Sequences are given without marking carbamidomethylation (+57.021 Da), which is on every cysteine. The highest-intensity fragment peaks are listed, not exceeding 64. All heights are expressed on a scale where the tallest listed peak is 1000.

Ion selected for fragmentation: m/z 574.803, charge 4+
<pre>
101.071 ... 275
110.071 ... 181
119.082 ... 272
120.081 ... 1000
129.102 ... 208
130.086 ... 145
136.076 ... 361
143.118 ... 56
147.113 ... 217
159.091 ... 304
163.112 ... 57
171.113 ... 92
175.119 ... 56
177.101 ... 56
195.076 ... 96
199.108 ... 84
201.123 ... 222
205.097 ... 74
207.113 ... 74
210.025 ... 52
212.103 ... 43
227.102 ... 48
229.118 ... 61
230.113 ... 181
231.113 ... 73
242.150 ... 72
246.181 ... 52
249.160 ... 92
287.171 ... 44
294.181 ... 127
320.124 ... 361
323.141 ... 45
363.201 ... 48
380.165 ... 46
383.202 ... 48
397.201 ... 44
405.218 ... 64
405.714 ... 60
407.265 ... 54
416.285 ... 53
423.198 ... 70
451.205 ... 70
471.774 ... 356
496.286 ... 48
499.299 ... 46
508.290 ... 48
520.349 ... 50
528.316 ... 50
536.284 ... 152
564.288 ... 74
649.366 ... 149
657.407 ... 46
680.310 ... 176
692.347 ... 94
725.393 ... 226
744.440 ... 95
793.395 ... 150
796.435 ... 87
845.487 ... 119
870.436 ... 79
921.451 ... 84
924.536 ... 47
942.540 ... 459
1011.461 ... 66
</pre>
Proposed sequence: TQANHGALQFGDIPTSHLLFK with an M+1 precursor
Confidence in the match: 0.90
PTMs: none; Elemental formula: C104H159N29O30; Intensity explained: 67%; Residues whose order the peaks leave open: T1-Q2, A3-A7, F10-D12
Labelled peaks: 147.113 y1; 294.181 y2; 407.265 y3; 520.349 y4; 657.407 y5; 744.440 y6; 845.487 y7; 942.540 y8; 471.774 y8++; 528.316 y9++; 230.113 b2; 680.310 b7; 793.395 b8; 397.201 b8++; 921.451 b9; 129.102 y1-H2O; 130.086 y1-NH3; 924.536 y8-H2O; 212.103 b2-H2O; 171.113 internal-PT-CO; 177.101 internal-FG-CO; 199.108 internal-PT; 201.123 internal-DI-CO; 205.097 internal-FG; 229.118 internal-DI; 242.150 internal-LQ; 320.124 internal-FGD; 380.165 internal-ANHG; 423.198 internal-PTSH; 451.205 internal-QANH; 536.284 internal-PTSHL; 649.366 internal-PTSHLL; 101.071 Imm-Q; 110.071 Imm-H; 120.081 Imm-F

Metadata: Organism(s): Homo sapiens. Proteins were digested with trypsin. Precursors were fragmented using HCD.